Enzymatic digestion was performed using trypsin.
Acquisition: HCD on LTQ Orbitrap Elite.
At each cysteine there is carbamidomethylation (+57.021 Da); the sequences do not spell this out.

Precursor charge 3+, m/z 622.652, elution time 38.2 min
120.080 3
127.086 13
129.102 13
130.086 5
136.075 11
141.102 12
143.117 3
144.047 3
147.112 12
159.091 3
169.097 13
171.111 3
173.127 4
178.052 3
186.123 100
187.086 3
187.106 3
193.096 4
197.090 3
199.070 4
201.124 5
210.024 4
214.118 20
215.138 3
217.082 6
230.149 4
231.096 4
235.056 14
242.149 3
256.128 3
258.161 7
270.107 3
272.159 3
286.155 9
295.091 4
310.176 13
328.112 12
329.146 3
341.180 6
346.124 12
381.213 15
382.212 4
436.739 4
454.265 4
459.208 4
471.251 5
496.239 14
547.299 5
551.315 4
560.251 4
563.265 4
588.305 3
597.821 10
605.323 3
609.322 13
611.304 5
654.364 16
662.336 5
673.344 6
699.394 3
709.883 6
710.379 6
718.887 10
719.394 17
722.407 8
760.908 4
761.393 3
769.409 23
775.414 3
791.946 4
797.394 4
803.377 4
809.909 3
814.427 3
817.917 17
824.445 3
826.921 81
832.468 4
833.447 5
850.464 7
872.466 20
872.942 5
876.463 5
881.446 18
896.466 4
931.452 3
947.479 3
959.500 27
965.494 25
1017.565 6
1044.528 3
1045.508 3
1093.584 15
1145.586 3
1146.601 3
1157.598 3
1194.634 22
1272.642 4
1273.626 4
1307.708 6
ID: NVDTELTKDQLLDAYK (almost certain, 99%)
Elemental formula: C81H132N20O30
Calculated monoisotopic mass: 1864.9418 Da
Explained intensity: 63%
Cleavages seen: 15 of 15
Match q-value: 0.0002
Residues whose order the peaks leave open: none
Annotated peaks:
- 186.123: a2
- 826.921: y14^2+
- 965.494: y8
- 769.409: y13^2+
- 1194.634: y10
- 214.118: b2
- 817.917: y14-H2O^2+
- 719.394: y12^2+ isotope
- 654.364: y11^2+
- 381.213: y3
- 1093.584: y9
- 496.239: y4
- 129.102: y1-H2O
- 310.176: y2
- 609.322: y5
- 328.112: internal DTE-H2O
- 346.124: internal DTE
- 147.112: y1
- 136.075: imm. Y
- 597.821: y10^2+
- 718.887: y12^2+
- 722.407: y6
- 850.464: y7
- 217.082: internal DT
- 710.379: y12-H2O^2+ isotope
- 1307.708: y11
- 709.883: y12-H2O^2+
- 547.299: y9^2+
- 876.463: y15^2+
- 130.086: y1-NH3
- 459.208: internal DTEL
- 199.070: internal DT-H2O
- 231.096: internal TE
- 230.149: internal TK
- 329.146: b3
- 242.149: internal QL
- 947.479: y8-H2O
- 215.138: internal LT
- 197.090: b2-NH3